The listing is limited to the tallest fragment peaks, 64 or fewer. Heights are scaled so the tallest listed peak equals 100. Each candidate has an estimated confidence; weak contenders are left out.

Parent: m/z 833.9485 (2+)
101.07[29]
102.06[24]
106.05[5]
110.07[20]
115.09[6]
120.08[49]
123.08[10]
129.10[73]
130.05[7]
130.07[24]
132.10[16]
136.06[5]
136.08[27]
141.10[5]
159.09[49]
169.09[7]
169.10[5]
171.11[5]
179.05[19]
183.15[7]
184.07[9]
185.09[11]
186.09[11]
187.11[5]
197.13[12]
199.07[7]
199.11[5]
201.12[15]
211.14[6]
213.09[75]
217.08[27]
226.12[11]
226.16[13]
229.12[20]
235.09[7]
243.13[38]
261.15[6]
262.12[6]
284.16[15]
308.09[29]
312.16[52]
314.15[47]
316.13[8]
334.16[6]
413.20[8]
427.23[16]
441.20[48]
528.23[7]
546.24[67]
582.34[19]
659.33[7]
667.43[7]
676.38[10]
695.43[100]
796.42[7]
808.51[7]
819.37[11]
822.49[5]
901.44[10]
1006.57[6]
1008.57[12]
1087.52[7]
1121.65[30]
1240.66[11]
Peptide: ANQIPKVAWIPDVES (0.99)
Elemental formula: C76H119N19O23
Monoisotopic mass: 1665.8726 Da
Mass error: +5.9 ppm
Matched intensity: 47%
Backbone bonds with an ion: 9 of 14
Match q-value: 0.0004
Protein: Secretogranin-2 (Scg2, Q03517)
Protein positions: 477-491
Neutral mass: 1665.882 Da
Assignments: Q immonium 101.07, E immonium 102.06, y1 106.05, W immonium 159.09, b2 186.09, y2-H2O 217.08, y2 235.09, int(PDV) 312.16, b3 314.15, y3 334.16, b4 427.23, int(PDVE) 441.20, y5-H2O 528.23, y5 546.24, int(PKVAW) 582.34, y6 659.33, int(PKVAWI) 695.43, b8 822.49, b9 1008.57, b10 1121.65, y11 1240.66

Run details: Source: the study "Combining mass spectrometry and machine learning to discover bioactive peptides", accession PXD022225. Species sampled: Mus musculus. The sample: material: brain; strain: C57BL/KS; genotype: Lepr db/+; health: lean control; time: age 15 weeks. Sample preparation did not include digestion with a protease. Fragmentation was carried out by HCD.